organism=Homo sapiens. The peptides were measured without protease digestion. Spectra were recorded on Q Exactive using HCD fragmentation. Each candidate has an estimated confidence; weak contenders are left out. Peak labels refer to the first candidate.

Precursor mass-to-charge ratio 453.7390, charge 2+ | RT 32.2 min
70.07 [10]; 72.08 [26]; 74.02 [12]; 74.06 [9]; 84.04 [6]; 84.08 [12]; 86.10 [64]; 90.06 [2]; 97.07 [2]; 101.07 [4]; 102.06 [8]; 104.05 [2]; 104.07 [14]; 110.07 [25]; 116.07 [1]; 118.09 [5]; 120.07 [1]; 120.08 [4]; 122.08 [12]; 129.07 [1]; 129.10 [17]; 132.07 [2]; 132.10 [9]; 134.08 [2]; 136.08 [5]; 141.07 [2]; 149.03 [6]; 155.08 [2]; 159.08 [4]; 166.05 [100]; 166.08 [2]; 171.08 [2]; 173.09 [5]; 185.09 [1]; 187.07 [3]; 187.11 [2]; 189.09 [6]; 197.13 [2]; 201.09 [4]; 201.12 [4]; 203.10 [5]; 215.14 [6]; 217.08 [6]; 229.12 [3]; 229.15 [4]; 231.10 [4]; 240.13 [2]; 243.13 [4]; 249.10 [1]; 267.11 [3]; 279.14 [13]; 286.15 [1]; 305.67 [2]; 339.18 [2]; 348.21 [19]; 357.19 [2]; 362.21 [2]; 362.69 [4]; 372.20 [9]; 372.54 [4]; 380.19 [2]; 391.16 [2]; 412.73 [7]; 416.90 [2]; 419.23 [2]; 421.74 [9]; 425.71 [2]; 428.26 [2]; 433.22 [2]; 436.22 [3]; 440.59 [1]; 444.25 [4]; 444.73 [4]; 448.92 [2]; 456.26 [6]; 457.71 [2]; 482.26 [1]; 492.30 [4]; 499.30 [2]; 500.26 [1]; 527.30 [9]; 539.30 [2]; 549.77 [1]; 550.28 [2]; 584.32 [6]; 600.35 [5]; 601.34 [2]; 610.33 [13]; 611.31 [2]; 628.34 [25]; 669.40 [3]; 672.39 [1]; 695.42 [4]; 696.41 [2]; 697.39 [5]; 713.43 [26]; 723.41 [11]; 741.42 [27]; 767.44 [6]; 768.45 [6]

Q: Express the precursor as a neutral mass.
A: 905.463 Da. Working: subtract the proton mass 1.00728 from the m/z, then multiply by 2.

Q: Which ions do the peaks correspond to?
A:
166.05: y1 +M(ox)
279.14: y2 +I
380.19: y3 +T
286.15: b2 +RE
357.19: b3 +A
456.26: b4 +V
527.30: b5 +A
628.34: b6 +T
741.42: b7 +I
215.14: y2-CH4SO
433.22: y4-H2O
610.33: b6-H2O
611.31: b6-NH3
305.67: b6-H2O²⁺
723.41: b7-H2O
362.21: b7-H2O²⁺
428.26: a4
499.30: a5
600.35: a6
713.43: a7
421.74: prec-CH4SO²⁺
444.73: prec-H2O²⁺
155.08: int(AT-H2O)
173.09: int(AT)
201.09: int(EA)
72.08: imm(V)
74.06: imm(T)
84.04: imm(E-H2O)
86.10: imm(L/I)
102.06: imm(E)
104.05: imm(M)

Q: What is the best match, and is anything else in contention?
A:
  REAVATIM(ox) (prob. 0.99)

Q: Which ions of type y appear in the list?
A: y1, y2 and y3.

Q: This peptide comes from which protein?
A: Protein regulator of cytokinesis 1 (PRC1, O43663), residues 257 to 264.